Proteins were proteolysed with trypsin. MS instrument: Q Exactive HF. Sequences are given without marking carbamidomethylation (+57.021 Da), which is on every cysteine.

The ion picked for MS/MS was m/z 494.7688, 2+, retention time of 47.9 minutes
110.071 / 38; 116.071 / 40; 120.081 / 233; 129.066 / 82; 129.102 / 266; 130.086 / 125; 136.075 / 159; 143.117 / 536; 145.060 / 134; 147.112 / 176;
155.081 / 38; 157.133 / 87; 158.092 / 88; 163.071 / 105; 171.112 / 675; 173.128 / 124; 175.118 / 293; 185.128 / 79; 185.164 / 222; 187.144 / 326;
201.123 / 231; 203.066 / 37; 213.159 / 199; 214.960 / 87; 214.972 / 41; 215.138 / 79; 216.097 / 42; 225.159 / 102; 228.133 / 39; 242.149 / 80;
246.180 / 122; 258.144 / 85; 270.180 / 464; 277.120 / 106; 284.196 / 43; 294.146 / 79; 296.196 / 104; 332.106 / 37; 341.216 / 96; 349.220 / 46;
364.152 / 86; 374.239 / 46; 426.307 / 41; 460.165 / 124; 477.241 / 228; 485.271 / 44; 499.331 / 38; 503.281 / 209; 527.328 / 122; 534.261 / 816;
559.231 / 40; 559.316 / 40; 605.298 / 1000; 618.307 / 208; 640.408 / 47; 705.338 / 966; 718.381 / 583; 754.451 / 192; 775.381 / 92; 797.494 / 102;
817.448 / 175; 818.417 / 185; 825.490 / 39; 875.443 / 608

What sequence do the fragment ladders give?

For the precursor at m/z 494.7688 in charge state 2+, the neutral mass is 987.523 Da.

y-ion ladder, read starting at the C-terminus, from H2O plus a proton (19.018):
y1 147.112: +128.094 = K
y2 246.180: +99.068 = V
y3 374.239: +128.059 = Q
y4 503.281: +129.042 = E
y5 618.307: +115.026 = D
y6 705.338: +87.031 = S
y7 818.417: +113.079 = L/I
y8 875.443: +57.026 = G
MH+ exceeds the last y ion by 113.09, corresponding to L/I

b ladder as read from the N-terminus, with a proton (1.007) as the base:
b2 171.112: +170.105 = a gap consistent with A + V, or G + L/I
b3 284.196: +113.084 = L/I

The matched sequence, LGISDEQVK, has a theoretical mass of 987.524 Da. The steps do not tell L from I, so the letters chosen there are not shown by the ladders.

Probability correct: 99%
Peak labels:
- y1, 147.112
- y2, 246.180
- y3, 374.239
- y4, 503.281
- y5, 618.307
- y6, 705.338
- y7, 818.417
- y8, 875.443
- b2, 171.112
- b3, 284.196
- y1-H2O, 129.102
- y1-NH3, 130.086
- y4-H2O, 485.271
- a2, 143.117
- internal-GIS, 258.144
- internal-SDE, 332.106
- internal-SDEQ, 460.165